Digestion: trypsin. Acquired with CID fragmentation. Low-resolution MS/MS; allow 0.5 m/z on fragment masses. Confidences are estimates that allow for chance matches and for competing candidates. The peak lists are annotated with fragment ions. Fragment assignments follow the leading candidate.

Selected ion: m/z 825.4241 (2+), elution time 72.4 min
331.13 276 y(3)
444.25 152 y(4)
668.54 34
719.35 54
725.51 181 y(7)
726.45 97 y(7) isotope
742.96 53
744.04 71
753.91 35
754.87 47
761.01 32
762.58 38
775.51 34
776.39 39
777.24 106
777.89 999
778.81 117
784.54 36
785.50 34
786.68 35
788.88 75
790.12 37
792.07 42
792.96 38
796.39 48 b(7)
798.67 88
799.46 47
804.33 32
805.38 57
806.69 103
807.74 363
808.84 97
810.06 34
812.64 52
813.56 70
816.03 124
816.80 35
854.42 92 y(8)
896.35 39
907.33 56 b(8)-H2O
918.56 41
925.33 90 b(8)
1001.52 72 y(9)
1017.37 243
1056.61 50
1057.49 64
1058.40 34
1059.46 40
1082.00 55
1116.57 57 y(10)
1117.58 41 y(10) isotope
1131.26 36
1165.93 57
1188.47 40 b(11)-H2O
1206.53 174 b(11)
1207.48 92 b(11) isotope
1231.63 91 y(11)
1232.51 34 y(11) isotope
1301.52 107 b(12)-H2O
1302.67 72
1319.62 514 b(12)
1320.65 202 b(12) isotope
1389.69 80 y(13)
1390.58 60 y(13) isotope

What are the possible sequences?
{"FLSADDFEPALIPSK": 0.99}